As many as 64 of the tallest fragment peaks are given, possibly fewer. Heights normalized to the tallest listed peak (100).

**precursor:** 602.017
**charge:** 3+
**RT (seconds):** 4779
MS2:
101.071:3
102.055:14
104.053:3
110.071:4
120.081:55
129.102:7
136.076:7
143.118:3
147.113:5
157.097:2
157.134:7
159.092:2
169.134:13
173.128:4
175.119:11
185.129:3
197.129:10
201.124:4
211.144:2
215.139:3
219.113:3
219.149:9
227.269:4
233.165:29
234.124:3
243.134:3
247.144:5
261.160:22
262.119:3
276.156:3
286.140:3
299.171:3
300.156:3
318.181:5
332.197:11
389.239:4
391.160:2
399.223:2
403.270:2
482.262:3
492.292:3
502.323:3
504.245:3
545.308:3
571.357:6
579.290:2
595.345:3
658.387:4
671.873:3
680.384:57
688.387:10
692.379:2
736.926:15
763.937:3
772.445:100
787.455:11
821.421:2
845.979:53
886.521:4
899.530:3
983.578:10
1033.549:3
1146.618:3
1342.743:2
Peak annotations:
| m/z | ion |
|---|---|
| 175.119 | y1 |
| 571.357 | y5 |
| 658.387 | y6 |
| 899.530 | y8 |
| 680.384 | y12^2+ |
| 736.926 | y13^2+ |
| 772.445 | y14^2+ |
| 845.979 | y15^2+ |
| 261.160 | b2 |
| 332.197 | b3 |
| 1146.618 | y10-17 |
| 1342.743 | y12-17 |
| 671.873 | y12-17^2+ |
| 763.937 | y14-17^2+ |
| 233.165 | a2 |
| 157.134 | int(AL-28) |
| 169.134 | int(PV-28) |
| 173.128 | int(IS-28) |
| 185.129 | int(AL) |
| 197.129 | int(PV) |
| 201.124 | int(IS) |
| 211.144 | int(LP) |
| 219.113 | int(FA) |
| 101.071 | immonium Q |
| 120.081 | immonium F |
Candidate: IFALPVIEQISPVLSR and a sodium ion in place of a proton (+21.982 Da), position not fixed by the fragments
Confidence: 90%
Precursor neutral mass: 1803.029 Da

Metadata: The proteins were cleaved with trypsin. The spectra were recorded with HCD fragmentation.